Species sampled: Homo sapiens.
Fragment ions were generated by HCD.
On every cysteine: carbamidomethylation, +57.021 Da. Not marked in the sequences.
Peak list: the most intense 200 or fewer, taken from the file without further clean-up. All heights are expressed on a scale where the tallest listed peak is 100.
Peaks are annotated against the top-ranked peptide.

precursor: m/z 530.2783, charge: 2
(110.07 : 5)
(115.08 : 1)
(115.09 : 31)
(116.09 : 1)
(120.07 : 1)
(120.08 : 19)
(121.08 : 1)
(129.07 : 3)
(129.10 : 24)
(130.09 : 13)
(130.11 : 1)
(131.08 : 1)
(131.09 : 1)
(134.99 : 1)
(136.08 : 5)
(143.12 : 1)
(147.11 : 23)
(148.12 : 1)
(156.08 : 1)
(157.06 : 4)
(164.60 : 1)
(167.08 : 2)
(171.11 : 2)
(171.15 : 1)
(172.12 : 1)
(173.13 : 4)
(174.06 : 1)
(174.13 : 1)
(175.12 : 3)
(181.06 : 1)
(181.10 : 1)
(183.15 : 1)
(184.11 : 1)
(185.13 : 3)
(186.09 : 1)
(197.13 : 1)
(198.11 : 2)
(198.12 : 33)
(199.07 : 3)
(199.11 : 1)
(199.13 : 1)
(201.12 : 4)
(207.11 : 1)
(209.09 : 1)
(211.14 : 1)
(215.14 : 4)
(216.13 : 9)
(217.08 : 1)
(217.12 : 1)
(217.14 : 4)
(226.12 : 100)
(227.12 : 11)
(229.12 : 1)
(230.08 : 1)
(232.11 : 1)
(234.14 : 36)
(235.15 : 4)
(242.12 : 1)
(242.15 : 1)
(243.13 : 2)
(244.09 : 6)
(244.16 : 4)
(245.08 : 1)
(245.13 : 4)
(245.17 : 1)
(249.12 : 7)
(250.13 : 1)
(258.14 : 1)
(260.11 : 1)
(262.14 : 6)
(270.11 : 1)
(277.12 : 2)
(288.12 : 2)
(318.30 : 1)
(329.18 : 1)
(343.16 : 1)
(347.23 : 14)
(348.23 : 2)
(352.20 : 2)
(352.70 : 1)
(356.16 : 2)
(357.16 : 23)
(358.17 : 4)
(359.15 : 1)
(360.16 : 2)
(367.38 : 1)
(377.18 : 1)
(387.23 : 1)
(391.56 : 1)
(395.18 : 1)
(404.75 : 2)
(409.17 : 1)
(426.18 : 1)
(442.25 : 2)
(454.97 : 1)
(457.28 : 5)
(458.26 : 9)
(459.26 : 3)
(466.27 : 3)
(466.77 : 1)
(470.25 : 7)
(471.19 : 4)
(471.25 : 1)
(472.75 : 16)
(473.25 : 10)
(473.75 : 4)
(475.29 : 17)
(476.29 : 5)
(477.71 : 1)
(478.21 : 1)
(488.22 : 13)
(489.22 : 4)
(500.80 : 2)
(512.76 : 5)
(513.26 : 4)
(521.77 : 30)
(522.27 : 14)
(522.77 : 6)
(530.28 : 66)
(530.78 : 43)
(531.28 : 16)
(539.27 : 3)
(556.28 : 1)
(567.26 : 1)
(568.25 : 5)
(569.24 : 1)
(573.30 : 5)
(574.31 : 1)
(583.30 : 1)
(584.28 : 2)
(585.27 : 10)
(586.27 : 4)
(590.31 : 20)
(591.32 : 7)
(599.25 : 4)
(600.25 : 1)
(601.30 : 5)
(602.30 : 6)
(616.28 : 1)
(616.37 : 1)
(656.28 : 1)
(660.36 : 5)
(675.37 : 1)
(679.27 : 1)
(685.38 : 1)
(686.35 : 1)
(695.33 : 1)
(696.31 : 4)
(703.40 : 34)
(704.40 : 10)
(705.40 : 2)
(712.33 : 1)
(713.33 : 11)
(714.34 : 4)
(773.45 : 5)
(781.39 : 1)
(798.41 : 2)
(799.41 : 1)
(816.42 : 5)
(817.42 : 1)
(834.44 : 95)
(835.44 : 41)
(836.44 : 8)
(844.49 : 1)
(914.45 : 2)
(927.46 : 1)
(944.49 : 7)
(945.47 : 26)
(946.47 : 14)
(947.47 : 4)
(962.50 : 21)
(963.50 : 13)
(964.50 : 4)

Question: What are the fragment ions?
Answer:
- 147.11: y1
- 234.14: y2
- 347.23: y3
- 475.29: y4
- 590.31: y5
- 703.40: y6
- 352.20: y6++
- 834.44: y7
- 962.50: y8
- 226.12: b2
- 357.16: b3
- 585.27: b5
- 713.33: b6
- 129.10: y1-H2O
- 130.09: y1-NH3
- 216.13: y2-H2O
- 217.12: y2-NH3
- 457.28: y4-H2O
- 458.26: y4-NH3
- 685.38: y6-H2O
- 944.49: y8-H2O
- 945.47: y8-NH3
- 472.75: y8-H2O++
- 209.09: b2-NH3
- 567.26: b5-H2O
- 568.25: b5-NH3
- 198.12: a2
- 521.77: p-NH3++
- 530.28: p++
- 173.13: internal-LS-CO
- 201.12: internal-LS
- 217.14: internal-ML-CO
- 229.12: internal-LD
- 232.11: internal-QM-CO
- 242.15: internal-QL
- 244.09: internal-DQ
- 245.13: internal-ML
- 260.11: internal-QM
- 329.18: internal-QLS
- 360.16: internal-MLD
- 488.22: internal-QMLD
- 130.11: y1-H2O iso1
- 131.09: y1-NH3 iso1
- 148.12: y1 iso1
- 174.13: internal-LS-CO iso1
- 199.13: a2 iso1
- 227.12: b2 iso1
- 235.15: y2 iso1
- 348.23: y3 iso1
- 352.70: y6++ iso1
- 459.26: y4-NH3 iso1
- 473.25: y8-H2O++ iso1
- 473.75: y8-H2O++ iso2
- 476.29: y4 iso1
- 489.22: internal-QMLD iso1
- 522.27: p-NH3++ iso1
- 522.77: p-NH3++ iso2
- 530.78: p++ iso1
- 531.28: p++ iso2
- 586.27: b5 iso1
- 591.32: y5 iso1
- 704.40: y6 iso1
- 705.40: y6 iso2
- 714.34: b6 iso1
- 835.44: y7 iso1
- 836.44: y7 iso2
- 946.47: y8-NH3 iso1
- 947.47: y8-NH3 iso2
- 963.50: y8 iso1
- 964.50: y8 iso2

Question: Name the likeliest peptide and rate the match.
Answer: PQMLDQLSK
Posterior probability: 99%

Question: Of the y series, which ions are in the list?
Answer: y1, y2, y3, y4, y5, y6, y7 and y8.

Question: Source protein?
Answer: LIM domain-binding protein 1 (LDB1, Q86U70), residues 220 to 228.